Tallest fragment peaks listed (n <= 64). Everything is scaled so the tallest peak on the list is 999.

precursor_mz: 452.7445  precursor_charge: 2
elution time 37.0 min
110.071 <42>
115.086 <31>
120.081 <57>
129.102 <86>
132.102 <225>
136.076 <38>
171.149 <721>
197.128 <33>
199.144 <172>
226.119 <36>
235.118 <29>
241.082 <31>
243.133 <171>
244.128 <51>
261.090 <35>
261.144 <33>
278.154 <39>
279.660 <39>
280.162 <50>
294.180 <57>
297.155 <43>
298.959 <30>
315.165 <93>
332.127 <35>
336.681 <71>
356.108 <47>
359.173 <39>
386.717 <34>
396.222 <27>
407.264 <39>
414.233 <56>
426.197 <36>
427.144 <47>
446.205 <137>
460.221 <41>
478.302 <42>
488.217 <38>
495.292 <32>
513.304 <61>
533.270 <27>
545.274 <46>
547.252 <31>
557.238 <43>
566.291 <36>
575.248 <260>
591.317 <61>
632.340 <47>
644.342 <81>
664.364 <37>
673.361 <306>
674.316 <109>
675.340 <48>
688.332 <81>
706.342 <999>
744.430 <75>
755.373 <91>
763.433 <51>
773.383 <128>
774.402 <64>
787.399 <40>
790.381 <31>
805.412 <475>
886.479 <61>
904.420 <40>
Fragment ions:
y1: 132.102
y2: 261.144
y5: 591.317
y6: 706.342
y7: 805.412
b2: 199.144
b5: 513.304
b6: 644.342
b7: 773.383
y2-H2O: 243.133
y6-H2O: 688.332
y7-H2O: 787.399
b5-H2O: 495.292
b7-H2O: 755.373
a2: 171.149
internal DK: 244.128
internal ME: 261.090
internal DKA: 315.165
internal AME: 332.127
internal VDKA: 414.233
internal DKAM: 446.205
internal KAME: 460.221
Peptide call: VVDKAMEL - very high, 99%
Precursor mass error: +1.0 ppm
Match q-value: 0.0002
From protein: Pre-mRNA-splicing factor 38A (PRPF38A, Q8NAV1)
Position in protein: 47-54
Taxon: Homo sapiens
Order taken from the database: K4-A5

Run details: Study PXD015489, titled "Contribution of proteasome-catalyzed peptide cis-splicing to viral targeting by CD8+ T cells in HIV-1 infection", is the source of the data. Derived from Homo sapiens. The study asks whether proteasome-catalyzed peptide cis-splicing generates HLA class I-bound HIV-1 epitopes on infected cells. HLA-I peptides were immunoprecipitated from HIV-1-infected and uninfected human cell lines (C8166 T cells and CD4.221 single HLA allele transfectants) and sequenced de novo by LC-MS/MS to find spliced viral peptides. The sample: strain: C8166; material: T cell line cells; treatment: HIV-1 IIIB infection; extract: HLA class I-bound peptides (W6/32 immunoprecipitation). Enzyme: none (no digestion step). Source instrument: Orbitrap Fusion Lumos.